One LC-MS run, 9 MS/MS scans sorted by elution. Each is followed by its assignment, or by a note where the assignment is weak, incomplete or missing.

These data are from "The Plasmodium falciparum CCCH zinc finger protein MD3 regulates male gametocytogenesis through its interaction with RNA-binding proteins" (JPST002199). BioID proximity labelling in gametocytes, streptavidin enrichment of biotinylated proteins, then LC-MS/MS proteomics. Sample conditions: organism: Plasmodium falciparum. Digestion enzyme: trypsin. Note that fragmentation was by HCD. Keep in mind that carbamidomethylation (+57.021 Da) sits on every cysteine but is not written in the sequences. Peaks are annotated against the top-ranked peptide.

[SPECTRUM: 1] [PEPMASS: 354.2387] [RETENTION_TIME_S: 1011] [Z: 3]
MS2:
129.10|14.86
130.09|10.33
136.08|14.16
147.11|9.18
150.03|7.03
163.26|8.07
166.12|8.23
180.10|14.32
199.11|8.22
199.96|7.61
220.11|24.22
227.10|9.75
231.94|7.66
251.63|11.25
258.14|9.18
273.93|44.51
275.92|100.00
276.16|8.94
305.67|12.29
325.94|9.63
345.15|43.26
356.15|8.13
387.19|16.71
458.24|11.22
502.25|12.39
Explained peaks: nothing assigned
Proposed peptides: no reliable match

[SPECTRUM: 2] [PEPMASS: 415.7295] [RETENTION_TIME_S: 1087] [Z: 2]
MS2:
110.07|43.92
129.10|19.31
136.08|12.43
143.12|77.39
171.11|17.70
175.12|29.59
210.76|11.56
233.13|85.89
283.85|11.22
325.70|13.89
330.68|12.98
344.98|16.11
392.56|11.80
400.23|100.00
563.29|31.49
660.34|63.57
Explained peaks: 175.12 y1, 400.23 y3, 563.29 y4, 660.34 y5, 330.68 y5++, 171.11 b2, 143.12 a2, 136.08 Imm-Y
Proposed peptides:
1) AVPYPQR [75%]

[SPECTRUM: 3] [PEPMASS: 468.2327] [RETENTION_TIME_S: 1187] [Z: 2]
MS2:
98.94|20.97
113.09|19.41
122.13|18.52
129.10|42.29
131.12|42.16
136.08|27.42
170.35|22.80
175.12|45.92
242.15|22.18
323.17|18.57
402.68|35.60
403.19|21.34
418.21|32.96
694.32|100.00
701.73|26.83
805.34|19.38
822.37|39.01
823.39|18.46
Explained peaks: 175.12 y1, 418.21 y3, 694.32 y5, 822.37 y6, 242.15 b2, 805.34 y6-NH3, 402.68 y6-H2O++
Proposed peptides:
1) IQFENER [70%]

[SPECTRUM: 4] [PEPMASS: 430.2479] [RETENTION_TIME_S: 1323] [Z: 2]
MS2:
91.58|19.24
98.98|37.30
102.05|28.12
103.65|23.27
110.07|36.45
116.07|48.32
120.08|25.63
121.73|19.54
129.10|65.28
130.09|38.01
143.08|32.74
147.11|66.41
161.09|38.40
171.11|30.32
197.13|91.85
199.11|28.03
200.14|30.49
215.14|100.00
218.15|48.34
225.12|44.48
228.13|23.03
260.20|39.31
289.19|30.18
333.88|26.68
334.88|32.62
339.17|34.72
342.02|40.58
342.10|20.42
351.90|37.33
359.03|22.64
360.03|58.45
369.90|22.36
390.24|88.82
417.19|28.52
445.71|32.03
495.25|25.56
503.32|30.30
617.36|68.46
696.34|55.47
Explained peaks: nothing assigned
Proposed peptides: no confident match

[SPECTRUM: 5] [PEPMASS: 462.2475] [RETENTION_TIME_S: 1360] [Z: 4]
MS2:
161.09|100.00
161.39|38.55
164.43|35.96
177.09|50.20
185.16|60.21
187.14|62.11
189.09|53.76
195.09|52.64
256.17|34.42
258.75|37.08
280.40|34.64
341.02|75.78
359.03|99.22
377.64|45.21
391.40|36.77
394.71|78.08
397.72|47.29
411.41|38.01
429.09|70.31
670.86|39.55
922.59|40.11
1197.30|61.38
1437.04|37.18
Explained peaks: nothing assigned
Proposed peptides: none found

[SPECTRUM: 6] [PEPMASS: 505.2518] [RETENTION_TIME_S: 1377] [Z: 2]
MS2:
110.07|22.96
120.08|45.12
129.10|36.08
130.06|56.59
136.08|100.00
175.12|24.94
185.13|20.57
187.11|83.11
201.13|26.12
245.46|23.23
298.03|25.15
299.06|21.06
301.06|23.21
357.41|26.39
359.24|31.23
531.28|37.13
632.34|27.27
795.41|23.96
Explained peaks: 175.12 y1, 359.24 y3, 531.28 y5, 632.34 y6, 795.41 y7, 187.11 a2, 185.13 internal AL, 136.08 Imm-Y
Proposed peptides:
1) DVYTGDALR [95%]

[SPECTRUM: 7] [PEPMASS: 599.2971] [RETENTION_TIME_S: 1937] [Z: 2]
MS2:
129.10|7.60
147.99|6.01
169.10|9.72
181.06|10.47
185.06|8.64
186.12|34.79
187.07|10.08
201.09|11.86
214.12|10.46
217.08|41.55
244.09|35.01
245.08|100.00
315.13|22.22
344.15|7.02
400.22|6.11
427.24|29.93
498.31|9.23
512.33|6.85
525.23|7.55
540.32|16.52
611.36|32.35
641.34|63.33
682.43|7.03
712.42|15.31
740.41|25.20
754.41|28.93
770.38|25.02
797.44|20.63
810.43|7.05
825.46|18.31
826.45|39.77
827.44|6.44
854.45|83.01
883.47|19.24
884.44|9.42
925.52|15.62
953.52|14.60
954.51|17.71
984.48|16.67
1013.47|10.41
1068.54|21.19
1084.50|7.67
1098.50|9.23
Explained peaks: nothing assigned
Proposed peptides: no confident match

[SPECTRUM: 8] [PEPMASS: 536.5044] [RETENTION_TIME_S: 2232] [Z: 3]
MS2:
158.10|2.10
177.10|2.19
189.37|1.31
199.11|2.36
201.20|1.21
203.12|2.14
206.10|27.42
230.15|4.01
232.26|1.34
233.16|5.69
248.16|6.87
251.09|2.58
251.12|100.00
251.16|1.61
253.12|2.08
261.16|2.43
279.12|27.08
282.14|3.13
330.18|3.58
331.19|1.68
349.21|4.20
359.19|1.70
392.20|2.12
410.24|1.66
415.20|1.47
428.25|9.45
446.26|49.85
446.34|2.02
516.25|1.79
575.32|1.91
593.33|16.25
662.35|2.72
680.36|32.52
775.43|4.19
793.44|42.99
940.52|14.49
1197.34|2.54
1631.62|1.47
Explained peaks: nothing assigned
Proposed peptides: no reliable match
Several fragments fit a peptide of similar m/z: MFLSFPTTK (2+), giving 248.16 y2, 279.12 b2, 349.21 y3, 392.20 b3, 446.26 y4, 593.33 y5, 680.36 y6, 793.44 y7, 940.52 y8

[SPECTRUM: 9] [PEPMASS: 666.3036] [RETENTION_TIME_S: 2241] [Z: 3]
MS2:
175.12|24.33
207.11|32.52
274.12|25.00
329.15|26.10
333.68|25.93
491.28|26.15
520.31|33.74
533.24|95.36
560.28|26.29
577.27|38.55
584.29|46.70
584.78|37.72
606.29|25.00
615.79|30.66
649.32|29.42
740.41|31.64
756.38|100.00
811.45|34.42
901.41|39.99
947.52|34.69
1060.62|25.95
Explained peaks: nothing assigned
Proposed peptides: unidentified